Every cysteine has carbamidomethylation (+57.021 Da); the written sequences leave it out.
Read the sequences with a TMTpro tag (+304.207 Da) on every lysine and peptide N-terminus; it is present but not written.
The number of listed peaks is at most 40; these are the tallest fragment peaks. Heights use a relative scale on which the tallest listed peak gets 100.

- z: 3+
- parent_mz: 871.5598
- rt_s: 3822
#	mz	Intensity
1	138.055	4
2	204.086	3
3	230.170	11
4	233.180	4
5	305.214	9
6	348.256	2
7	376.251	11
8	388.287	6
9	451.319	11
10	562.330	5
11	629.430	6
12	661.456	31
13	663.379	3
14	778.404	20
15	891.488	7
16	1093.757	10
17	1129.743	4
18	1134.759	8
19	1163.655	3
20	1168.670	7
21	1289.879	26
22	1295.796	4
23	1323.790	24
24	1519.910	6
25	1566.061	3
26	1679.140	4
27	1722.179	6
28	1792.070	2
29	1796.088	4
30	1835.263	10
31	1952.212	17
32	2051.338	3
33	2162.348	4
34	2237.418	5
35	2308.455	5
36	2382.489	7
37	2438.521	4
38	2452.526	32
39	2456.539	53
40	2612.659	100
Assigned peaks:
y1 +K: 451.32
y3 +PI: 661.46
y4 +K: 1093.76
y6 +PV: 1289.88
y7 +K: 1722.18
y8 +I: 1835.26
y10 +TD: 2051.34
y11 +W: 2237.42
b1 +A: 376.25
b2 +W: 562.33
b3 +T: 663.38
b4 +D: 778.40
b5 +I: 891.49
b6 +K: 1323.79
b8 +PV: 1519.91
b9 +K: 1952.21
b11 +PI: 2162.35
a1: 348.26
a6: 1295.80
precursor: 2612.66
internal KPV: 629.43
whole tag: 305.21
First choice: AWTDIKPVKPIK [99%]
Calculated monoisotopic mass: 2611.6572 Da; Mass error: +0.2 ppm; Bonds covered: 9 of 11; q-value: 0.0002; Source protein: Microtubule-associated protein 6 (Map6, Q63560); Organism: Rattus norvegicus; Neutral mass: 2611.658 Da

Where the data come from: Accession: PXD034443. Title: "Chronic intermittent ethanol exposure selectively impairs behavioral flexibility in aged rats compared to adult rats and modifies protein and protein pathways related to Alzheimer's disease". The sample derives from Rattus norvegicus. Experimental condition: material: hippocampus; time: young adult (8 weeks old at start); tmt mix: ethanol gavage and water gavage rats; fraction: 24. The proteins had been digested by trypsin. Note that the instrument was Q Exactive HF.